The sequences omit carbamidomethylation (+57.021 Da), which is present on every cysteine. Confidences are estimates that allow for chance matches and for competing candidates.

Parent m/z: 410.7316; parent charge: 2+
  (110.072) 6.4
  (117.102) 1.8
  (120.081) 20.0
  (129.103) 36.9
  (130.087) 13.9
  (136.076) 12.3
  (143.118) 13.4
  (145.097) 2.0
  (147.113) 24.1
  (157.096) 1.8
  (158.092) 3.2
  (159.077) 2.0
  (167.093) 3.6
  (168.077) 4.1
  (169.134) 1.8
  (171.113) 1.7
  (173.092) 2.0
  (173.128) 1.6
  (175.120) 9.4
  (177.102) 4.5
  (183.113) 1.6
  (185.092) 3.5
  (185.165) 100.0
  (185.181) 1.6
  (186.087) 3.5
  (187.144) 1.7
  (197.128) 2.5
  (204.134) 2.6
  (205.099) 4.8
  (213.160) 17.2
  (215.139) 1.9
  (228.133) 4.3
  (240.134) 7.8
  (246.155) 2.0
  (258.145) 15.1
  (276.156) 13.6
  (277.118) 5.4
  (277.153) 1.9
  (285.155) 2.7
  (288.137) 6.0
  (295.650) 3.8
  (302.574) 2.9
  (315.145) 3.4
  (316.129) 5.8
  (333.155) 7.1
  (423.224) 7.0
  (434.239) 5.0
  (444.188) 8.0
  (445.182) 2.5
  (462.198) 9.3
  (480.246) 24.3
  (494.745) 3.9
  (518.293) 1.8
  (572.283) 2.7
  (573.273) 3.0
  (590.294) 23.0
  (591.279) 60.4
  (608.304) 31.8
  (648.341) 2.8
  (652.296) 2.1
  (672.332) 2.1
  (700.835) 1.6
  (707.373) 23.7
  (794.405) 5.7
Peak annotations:
m/z 147.113: y1
m/z 276.156: y2
m/z 423.224: y3
m/z 480.246: y4
m/z 608.304: y5
m/z 707.373: y6
m/z 213.160: b2
m/z 129.103: y1-H2O
m/z 130.087: y1-NH3
m/z 258.145: y2-H2O
m/z 590.294: y5-H2O
m/z 591.279: y5-NH3
m/z 295.650: y5-H2O^2
m/z 185.165: a2
m/z 158.092: internal-QG-CO
m/z 177.102: internal-GF-CO
m/z 186.087: internal-QG
m/z 205.099: internal-GF
m/z 228.133: internal-VQ
m/z 277.118: internal-FE
m/z 285.155: internal-VQG
m/z 333.155: internal-QGF
m/z 462.198: internal-QGFE
m/z 120.081: imm. F
Proposed sequence: LVQGFEK
Posterior probability: 99%
Formula: C38H61N9O11; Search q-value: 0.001; Protein: Eukaryotic initiation factor 4A (GEV33_013631, A0A8J6H6T5); Measured neutral mass: 819.449 Da; Stretches of unproven order: none

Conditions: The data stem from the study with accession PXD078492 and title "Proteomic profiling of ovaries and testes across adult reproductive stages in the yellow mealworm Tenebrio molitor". Sample species: Tenebrio molitor. Recorded for this sample: material: ovary; time: 1 days post-eclosion. Proteins were digested with trypsin. Setup: Q Exactive HF, HCD.